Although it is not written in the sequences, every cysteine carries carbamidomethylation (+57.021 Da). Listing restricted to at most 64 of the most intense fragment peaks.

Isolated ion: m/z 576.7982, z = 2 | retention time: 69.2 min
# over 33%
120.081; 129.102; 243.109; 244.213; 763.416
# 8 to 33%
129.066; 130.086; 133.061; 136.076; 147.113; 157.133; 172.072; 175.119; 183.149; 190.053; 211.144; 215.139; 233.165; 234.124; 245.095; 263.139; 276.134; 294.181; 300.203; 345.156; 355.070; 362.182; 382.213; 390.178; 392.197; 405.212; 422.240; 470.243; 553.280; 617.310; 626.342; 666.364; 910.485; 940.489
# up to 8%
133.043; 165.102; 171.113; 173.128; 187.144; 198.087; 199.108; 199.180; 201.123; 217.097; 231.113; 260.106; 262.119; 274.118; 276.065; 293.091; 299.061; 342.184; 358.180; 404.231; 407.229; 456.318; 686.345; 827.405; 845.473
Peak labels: 147.113 = y1 +K, 294.181 = y2 +F, 422.240 = y3 +Q, 553.280 = y4 +M, 666.364 = y5 +L, 763.416 = y6 +P, 382.213 = y6^2+, 910.485 = y7 +F, 129.066 = b2 +AG, 243.109 = b3 +N, 390.178 = b4 +F, 129.102 = y1-H2O, 130.086 = y1-NH3, 404.231 = y3-H2O, 405.212 = y3-NH3, 362.182 = a4, 172.072 = int(GN), 183.149 = int(PL-CO), 211.144 = int(PL), 234.124 = int(NF-CO), 260.106 = int(MQ), 262.119 = int(NF), 276.134 = int(QF), 342.184 = int(PLM), 470.243 = int(PLMQ), 617.310 = int(PLMQF), 120.081 = imm F
Candidate sequences:
1. AGNFPLMQFK (very high)
Modifications: none
Calculated monoisotopic mass: 1151.5798 Da
Explained intensity: 59%
Bonds covered: 8 of 9
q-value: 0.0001
Observed mass: 1151.582 Da

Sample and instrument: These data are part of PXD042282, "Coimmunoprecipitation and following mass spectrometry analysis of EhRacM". The sample analysed here came from Entamoeba histolytica HM-1:IMSS. Sample conditions: strain: HM-1:IMSS; material: trophozoites; genotype: empty vector (pEhEx-HA mock); treatment: DSP crosslinking; medium: BIS medium; extract: anti-HA co-immunoprecipitation eluate. Protein cleavage by trypsin. The instrument was Orbitrap Fusion Lumos.